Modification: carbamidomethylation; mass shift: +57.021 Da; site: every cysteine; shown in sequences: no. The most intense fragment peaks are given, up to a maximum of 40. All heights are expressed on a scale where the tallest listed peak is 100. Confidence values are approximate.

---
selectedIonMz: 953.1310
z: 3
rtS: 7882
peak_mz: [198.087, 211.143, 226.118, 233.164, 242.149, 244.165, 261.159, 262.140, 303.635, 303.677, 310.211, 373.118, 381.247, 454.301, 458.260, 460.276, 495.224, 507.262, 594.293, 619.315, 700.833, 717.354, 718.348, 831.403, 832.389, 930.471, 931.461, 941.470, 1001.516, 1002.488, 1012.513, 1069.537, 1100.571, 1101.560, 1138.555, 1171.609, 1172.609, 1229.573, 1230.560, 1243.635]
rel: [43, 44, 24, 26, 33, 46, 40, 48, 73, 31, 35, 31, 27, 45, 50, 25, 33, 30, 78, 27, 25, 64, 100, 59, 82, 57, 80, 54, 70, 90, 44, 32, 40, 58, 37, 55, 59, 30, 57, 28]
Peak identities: y4 at 460.276, y6 at 717.354, y7 at 832.389, y8 at 931.461, y9 at 1002.488, y10 at 1101.560, y11 at 1172.609, y12 at 1243.635, b4 at 495.224, b5 at 594.293, b8 at 941.470, b9 at 1012.513, b10 at 1069.537, b11 at 1229.573, int(LAG) at 242.149, int(N(+0.98)PC) at 373.118, int(PFYV) at 507.262
Best match: SPFYVSFLAGCVAGSAAAVAVN(+0.98)PCDVVK
Certainty: good
Modifications: deamidation on N22
Formula: C128H197N31O39S2
Monoisotopic mass: 2856.3826 Da
Error: -4.0 ppm
Matched intensity: 45%
Bonds covered: 14 of 27
Protein match: Mitochondrial glutamate carrier 1 (SLC25A22, Q9H936)
Protein positions: 223-250
Residues whose order the peaks leave open: S1-Y4, S6-L8, V12-A16, P23-C24, D25-K28

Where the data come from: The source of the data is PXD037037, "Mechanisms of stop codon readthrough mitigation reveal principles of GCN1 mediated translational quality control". Species in the dataset: Caenorhabditis elegans and Homo sapiens. Enzymatic digestion was performed using trypsin. For these measurements the instrument was Q Exactive HF and fragmentation was done by HCD.